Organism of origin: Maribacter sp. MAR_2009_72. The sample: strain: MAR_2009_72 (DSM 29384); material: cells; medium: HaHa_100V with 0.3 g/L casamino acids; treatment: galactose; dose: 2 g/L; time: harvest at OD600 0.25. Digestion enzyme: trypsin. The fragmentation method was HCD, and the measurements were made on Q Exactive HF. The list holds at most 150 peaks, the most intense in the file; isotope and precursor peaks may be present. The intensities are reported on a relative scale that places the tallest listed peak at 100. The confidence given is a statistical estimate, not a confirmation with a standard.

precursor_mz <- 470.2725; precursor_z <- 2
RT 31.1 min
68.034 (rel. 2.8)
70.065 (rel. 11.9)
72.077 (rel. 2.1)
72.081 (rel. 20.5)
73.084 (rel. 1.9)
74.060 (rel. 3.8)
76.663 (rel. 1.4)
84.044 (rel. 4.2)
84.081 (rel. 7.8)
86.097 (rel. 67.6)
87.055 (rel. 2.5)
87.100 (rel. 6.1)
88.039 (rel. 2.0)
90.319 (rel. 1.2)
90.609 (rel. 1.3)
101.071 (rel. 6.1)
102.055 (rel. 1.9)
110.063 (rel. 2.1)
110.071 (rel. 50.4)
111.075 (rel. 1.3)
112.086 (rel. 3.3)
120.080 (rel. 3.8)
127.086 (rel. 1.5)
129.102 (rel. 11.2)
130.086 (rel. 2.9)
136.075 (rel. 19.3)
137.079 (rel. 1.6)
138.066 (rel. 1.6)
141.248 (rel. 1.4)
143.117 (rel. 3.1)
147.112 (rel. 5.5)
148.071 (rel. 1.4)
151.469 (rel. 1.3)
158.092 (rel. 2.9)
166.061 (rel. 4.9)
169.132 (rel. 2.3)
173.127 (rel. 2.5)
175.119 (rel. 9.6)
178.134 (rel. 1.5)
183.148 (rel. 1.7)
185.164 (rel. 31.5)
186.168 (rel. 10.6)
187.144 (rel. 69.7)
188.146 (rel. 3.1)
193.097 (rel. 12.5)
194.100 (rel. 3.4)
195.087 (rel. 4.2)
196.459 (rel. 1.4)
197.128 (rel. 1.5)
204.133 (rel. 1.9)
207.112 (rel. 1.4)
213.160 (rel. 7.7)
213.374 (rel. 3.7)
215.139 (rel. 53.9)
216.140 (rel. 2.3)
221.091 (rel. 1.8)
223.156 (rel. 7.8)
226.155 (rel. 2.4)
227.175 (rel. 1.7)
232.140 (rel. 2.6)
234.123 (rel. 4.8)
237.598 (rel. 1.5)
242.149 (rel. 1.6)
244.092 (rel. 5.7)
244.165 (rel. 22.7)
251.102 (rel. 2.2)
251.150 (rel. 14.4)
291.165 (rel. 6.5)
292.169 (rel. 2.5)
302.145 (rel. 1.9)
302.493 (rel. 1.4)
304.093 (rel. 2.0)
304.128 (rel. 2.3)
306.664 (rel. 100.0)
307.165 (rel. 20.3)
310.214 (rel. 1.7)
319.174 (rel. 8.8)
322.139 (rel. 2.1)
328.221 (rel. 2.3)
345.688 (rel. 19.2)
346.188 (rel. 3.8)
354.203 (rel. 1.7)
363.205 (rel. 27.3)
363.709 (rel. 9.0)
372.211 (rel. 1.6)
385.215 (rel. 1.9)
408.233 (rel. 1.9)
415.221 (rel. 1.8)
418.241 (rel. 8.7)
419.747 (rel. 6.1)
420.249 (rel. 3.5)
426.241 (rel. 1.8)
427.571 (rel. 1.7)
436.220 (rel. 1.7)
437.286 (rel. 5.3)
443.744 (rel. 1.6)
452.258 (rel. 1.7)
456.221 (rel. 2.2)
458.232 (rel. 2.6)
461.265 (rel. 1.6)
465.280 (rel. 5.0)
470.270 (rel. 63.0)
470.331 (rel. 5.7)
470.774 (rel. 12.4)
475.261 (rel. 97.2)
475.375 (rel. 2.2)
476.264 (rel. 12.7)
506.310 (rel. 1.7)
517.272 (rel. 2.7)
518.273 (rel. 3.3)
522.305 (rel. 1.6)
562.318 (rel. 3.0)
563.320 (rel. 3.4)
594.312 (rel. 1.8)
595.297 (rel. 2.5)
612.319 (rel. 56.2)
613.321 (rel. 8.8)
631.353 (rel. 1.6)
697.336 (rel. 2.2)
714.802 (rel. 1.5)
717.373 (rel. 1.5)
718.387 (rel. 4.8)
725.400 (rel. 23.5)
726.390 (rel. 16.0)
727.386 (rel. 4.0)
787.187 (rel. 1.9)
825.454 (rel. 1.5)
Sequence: TLLHGVSGR
Certainty: 99%
Other contenders: none
Formula: C40H70N14O12
Monoisotopic mass: 938.5298 Da
Mass error: +0.7 ppm
Intensity explained: 70%
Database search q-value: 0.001
Peptide ends: one end was not made by the enzyme
Order taken from the database: none
What each peak is: 175.12 = y1; 232.14 = y2; 319.17 = y3; 418.24 = y4; 475.26 = y5; 612.32 = y6; 306.66 = y6 2+; 725.40 = y7; 363.21 = y7 2+; 419.75 = y8 2+; 215.14 = b2; 328.22 = b3; 465.28 = b4; 522.31 = b5; 158.09 = y1-NH3; 302.15 = y3-NH3; 458.23 = y5-NH3; 594.31 = y6-H2O; 595.30 = y6-NH3; 354.20 = y7-H2O 2+; 197.13 = b2-H2O; 310.21 = b3-H2O; 74.06 = a1; 187.14 = a2; 437.29 = a4; 461.27 = precursor-H2O 2+; 470.27 = precursor 2+; 195.09 = internal HG; 223.16 = internal LH-CO; 227.18 = internal LL; 251.15 = internal LH; 72.08 = Imm-V; 86.10 = Imm-L/I; 110.07 = Imm-H; 112.09 = Imm-R-NH3; 73.08 = Imm-V iso1; 87.10 = Imm-L/I iso1; 111.08 = Imm-H iso1; 188.15 = a2 iso1; 216.14 = b2 iso1; 307.17 = y6 2+ iso1; 363.71 = y7 2+ iso1; 420.25 = y8 2+ iso1; 470.77 = precursor 2+ iso1; 476.26 = y5 iso1; 613.32 = y6 iso1